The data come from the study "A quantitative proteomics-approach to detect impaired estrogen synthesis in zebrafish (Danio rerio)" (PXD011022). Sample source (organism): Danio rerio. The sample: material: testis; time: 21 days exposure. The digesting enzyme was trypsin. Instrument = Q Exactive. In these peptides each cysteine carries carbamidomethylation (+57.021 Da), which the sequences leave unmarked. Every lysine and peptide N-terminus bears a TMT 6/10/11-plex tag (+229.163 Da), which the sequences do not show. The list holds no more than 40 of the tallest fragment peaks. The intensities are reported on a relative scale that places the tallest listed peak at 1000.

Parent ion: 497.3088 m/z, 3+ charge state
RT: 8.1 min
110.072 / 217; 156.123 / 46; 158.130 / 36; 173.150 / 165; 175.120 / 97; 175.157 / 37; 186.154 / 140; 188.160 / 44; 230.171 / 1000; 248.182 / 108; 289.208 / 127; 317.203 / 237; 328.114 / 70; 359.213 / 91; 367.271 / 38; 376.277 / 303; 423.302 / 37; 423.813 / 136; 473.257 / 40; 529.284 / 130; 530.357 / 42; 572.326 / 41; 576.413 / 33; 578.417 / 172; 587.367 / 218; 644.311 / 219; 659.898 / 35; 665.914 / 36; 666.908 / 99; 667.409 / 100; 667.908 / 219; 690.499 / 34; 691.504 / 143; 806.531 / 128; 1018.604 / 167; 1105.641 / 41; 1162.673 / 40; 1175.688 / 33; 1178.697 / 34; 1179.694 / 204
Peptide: SPDDIKK [confident]
Modified residues: only the fixed ones
Monoisotopic mass: 1488.9120 Da
Precursor error: -5.0 ppm
Cleavages seen: 5 of 6
Residues the ladder does not order: P2-D3
Labelled peaks: 376.277: y1, 367.271: y2²⁺, 423.813: y3²⁺, 587.367: y6²⁺, 317.203: b1, 529.284: b3, 644.311: b4, 289.208: a1, 328.114: int PDD, 230.171: intact tag